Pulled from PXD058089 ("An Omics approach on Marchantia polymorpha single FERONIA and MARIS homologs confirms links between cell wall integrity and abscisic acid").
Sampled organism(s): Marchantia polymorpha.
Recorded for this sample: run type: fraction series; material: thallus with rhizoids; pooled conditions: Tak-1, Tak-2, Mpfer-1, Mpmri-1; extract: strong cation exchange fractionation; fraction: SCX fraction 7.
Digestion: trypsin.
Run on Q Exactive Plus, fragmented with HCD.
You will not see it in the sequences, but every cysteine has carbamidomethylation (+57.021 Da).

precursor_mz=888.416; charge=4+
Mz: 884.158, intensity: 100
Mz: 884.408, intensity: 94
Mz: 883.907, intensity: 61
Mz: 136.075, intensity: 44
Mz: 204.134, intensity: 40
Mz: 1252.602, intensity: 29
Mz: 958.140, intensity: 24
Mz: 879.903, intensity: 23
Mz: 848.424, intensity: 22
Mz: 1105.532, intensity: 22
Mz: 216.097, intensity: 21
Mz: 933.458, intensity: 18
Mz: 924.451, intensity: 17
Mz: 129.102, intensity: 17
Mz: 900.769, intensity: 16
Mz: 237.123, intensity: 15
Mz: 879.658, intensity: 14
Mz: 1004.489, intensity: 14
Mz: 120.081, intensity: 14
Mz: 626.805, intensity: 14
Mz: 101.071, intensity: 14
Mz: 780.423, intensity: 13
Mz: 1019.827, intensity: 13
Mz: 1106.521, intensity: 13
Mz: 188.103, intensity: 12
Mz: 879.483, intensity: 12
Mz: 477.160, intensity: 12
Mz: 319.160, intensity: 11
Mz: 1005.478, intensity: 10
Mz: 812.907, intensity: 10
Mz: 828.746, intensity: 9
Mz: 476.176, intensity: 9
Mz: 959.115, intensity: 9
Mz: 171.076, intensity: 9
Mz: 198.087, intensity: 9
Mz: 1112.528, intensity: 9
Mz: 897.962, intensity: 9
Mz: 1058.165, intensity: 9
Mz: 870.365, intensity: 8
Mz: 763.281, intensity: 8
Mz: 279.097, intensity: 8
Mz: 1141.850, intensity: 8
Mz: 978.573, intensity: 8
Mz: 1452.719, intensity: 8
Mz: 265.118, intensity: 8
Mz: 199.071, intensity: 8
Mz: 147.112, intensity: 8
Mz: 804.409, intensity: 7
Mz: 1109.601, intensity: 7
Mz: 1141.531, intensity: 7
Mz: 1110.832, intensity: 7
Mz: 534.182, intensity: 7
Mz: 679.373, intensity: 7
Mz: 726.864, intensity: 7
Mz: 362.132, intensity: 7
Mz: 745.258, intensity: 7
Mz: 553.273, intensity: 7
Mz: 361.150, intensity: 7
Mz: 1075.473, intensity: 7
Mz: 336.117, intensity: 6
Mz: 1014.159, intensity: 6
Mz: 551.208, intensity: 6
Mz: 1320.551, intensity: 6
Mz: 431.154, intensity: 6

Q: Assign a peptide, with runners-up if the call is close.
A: QSYDGQTASEGGFDKNAVATASIFTAEEKEVN(+0.98)GK
Certainty: confident
Close rivals: none close

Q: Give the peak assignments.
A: 147.11 y(1) | 204.13 y(2) | 319.16 y(3) | 804.41 y(7) | 933.46 y(8) | 1004.49 y(9) | 1105.53 y(10) | 553.27 y(10)^2 | 1252.60 y(11) | 626.81 y(11)^2 | 1452.72 y(13) | 726.86 y(13)^2 | 812.91 y(15)^2 | 848.42 y(16)^2 | 897.96 y(17)^2 | 828.75 y(24)^3 | 900.77 y(26)^3 | 924.45 y(27)^3 | 958.14 y(28)^3 | 1019.83 y(30)^3 | 1058.17 y(31)^3 | 1112.53 y(32)^3 | 1141.53 y(33)^3 | 216.10 b(2) | 551.21 b(5) | 129.10 y(1)-18 | 198.09 b(2)-18 | 199.07 b(2)-17 | 361.15 b(3)-18 | 362.13 b(3)-17 | 476.18 b(4)-18 | 477.16 b(4)-17 | 534.18 b(5)-17 | 870.37 b(17)-17^2 | 101.07 a(1) | 188.10 a(2) | 883.91 parent-18^4 | 884.16 parent-17^4 | 279.10 int(YD) | 336.12 int(YDG) | 120.08 imm. F | 136.08 imm. Y | 884.41 parent-17^4 M+1

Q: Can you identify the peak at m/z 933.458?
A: Identity of m/z 933.458: y(8) - the last 8 residues (EEKEVNGK), charge 1+.

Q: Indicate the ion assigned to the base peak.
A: The ion parent-17^4 gives the peak at m/z 884.158; it corresponds to the whole peptide after loss of ammonia.

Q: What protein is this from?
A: 23 kDa subunit of oxygen evolving system of photosystem II (AXG93_509s1060, A0A176W9F6), residues 312 to 345; the same sequence is also encoded elsewhere (other genes: 1).